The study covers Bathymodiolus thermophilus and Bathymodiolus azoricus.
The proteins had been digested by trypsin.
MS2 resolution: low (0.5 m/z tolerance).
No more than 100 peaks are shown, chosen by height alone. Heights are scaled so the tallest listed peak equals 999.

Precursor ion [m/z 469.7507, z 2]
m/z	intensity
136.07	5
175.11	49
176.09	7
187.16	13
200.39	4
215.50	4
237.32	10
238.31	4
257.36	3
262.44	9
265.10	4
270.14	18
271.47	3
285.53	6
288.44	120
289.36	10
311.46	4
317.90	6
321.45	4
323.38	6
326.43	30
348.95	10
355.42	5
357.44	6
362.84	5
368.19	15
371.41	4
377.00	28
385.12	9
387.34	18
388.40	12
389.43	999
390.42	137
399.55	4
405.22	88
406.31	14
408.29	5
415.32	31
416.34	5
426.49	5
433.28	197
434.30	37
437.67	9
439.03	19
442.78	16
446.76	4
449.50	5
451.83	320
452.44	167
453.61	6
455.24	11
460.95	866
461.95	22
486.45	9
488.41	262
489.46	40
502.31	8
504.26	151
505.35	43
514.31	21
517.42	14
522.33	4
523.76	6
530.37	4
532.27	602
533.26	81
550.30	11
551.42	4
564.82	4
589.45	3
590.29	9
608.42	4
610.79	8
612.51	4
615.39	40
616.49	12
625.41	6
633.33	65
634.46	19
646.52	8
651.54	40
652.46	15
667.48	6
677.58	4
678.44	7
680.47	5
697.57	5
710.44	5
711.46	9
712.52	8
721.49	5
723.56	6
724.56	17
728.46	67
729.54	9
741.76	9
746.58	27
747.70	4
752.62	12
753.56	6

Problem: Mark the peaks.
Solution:
* 175.11 = y1
* 288.44 = y2
* 326.43 = y5 2+
* 377.00 = y6 2+
* 389.43 = y3
* 390.42 = y3 iso1
* 405.22 = y7 2+
* 433.28 = b4-H2O
* 434.30 = b4-H2O iso1
* 460.95 = p-H2O 2+
* 488.41 = y4
* 489.46 = y4 iso1
* 532.27 = b5-H2O
* 533.26 = b5-H2O iso1
* 746.58 = b7-H2O
* 747.70 = b7-H2O iso1

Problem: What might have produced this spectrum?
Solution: EGTYVTLR 99%

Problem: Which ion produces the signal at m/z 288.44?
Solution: That's y2 at m/z 288.44, in other words the last 2 residues (LR), charge 1+.

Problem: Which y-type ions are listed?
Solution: y1, y2, y3, y4, y5, y6 and y7.